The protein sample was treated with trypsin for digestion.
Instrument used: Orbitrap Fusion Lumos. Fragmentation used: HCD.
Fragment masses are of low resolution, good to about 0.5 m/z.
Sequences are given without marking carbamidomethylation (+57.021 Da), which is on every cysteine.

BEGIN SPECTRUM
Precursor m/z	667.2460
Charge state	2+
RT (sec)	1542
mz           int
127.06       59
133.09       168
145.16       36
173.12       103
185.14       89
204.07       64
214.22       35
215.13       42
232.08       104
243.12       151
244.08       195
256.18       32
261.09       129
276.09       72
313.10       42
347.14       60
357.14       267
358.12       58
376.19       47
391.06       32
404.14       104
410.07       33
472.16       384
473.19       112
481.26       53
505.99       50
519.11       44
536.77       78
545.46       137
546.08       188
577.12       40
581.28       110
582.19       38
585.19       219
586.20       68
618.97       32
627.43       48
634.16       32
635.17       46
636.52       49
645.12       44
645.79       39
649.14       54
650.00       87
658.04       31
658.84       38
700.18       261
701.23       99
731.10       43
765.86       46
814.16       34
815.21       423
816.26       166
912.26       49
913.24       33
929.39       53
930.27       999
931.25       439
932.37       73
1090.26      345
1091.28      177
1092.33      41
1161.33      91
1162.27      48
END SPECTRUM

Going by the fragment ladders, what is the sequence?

Precursor at m/z 667.2460 and 2+, hence neutral mass 1332.477 Da.

y ions in order from the C-terminus, measured from water plus a proton (19.018):
y? 185.14: +166.12 = residues not identified by this step
y? 357.14: +172.00 = a gap, perhaps A + T, or D + G
y? 472.16: +115.02 = D
y? 585.19: +113.03 = L/I
y? 700.18: +114.99 = D
y? 815.21: +115.03 = D
y? 930.27: +115.06 = D
y? 1090.26: +159.99 = C(+57.02)
y? 1161.33: +71.07 = A
What remains between the final y ion and the whole peptide (MH+)? 172.15 = a gap, perhaps A + T, or D + G

The b ladder begins at 1.007 (a proton) and is read from the N-terminus:
b2 173.12: +172.11 = a gap, perhaps A + T, or D + G
b3 244.08: +70.96 = A
b4 404.14: +160.06 = C(+57.02)
b5 519.11: +114.97 = D
b6 634.16: +115.05 = D

These steps get as far as [172.11]ACDDDLD[172.00][166.12], leaving the gaps open. Mass does not tell L from I, so L stands for either.

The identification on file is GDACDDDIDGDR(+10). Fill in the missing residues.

172.11: GD, 172.048 by calculation
172.00: GD, 172.048 by calculation
166.12: R(+10), 166.109 by calculation
The peptide's calculated mass is 1332.476 Da.

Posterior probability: 0.99
Ions assigned: 145.16 -> a2; 173.12 -> b2; 185.14 -> y1; 244.08 -> b3; 357.14 -> y3; 358.12 -> y3 M+1; 376.19 -> a4; 404.14 -> b4; 472.16 -> y4; 473.19 -> y4 M+1; 519.11 -> b5; 546.08 -> y9²⁺; 581.28 -> y10²⁺; 585.19 -> y5; 586.20 -> y5 M+1; 634.16 -> b6; 700.18 -> y6; 701.23 -> y6 M+1; 731.10 -> b7-H2O; 815.21 -> y7; 816.26 -> y7 M+1; 912.26 -> y8-H2O; 930.27 -> y8; 931.25 -> y8 M+1; 1090.26 -> y9; 1091.28 -> y9 M+1; 1161.33 -> y10; 1162.27 -> y10 M+1